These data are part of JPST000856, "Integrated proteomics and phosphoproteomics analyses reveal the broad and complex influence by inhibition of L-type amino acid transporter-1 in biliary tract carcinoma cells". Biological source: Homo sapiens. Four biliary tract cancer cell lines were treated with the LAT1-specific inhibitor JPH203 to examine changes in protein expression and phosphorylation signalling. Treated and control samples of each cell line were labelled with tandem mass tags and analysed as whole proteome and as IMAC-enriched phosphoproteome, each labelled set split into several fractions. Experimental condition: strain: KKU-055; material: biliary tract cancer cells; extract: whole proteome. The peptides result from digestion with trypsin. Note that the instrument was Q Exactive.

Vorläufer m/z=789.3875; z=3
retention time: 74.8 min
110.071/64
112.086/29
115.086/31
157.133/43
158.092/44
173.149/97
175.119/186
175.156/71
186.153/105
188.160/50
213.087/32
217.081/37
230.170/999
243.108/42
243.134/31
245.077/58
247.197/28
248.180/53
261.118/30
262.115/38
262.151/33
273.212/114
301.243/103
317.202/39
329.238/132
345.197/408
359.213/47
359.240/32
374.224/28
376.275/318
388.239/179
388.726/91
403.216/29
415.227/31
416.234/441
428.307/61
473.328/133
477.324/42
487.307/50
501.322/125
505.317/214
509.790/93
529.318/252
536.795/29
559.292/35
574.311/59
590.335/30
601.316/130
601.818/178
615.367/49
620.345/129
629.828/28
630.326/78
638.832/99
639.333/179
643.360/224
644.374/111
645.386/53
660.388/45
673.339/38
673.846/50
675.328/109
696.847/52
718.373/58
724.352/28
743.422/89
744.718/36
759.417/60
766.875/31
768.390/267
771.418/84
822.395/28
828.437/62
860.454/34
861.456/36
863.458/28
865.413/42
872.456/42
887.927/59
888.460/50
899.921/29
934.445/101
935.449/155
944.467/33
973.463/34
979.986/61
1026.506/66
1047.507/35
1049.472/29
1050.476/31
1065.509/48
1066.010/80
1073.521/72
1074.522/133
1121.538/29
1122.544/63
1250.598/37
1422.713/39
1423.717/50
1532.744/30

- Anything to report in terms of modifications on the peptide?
  Yes, the following: a TMT 6/10/11-plex tag on the N-terminus, oxidation on M7 and a TMT 6/10/11-plex tag on K16.

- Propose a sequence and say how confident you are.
  (+229.16)-DAINQGM(+15.99)DEELERDEK(+229.16)
Confidence in the match: near certain

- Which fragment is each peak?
  230.17 = intact tag, 416.23 = b2, 345.20 = b1, 376.28 = y1, 529.32 = b3, 643.36 = b4, 505.32 = y2, 388.24 = a2, 620.35 = y3, 501.32 = a3, 638.83 = y8²⁺, 509.79 = y6²⁺, 388.73 = y4²⁺, 743.42 = a5, 771.42 = b5, 1026.51 = b8-CH4SO, 828.44 = b6, 759.42 = y4-NH3, 574.31 = y7²⁺, 487.31 = y2-H2O, 888.46 = y5-NH3, 615.37 = a4, 317.20 = a1, 112.09 = R-NH3 immonium, 629.83 = y8-H2O²⁺

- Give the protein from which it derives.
  Pyruvate dehydrogenase E1 component subunit beta, mitochondrial (PDHB, P11177), residues 37 to 52.

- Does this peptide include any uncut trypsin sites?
  Cleavage was missed after R13, for a total of 1.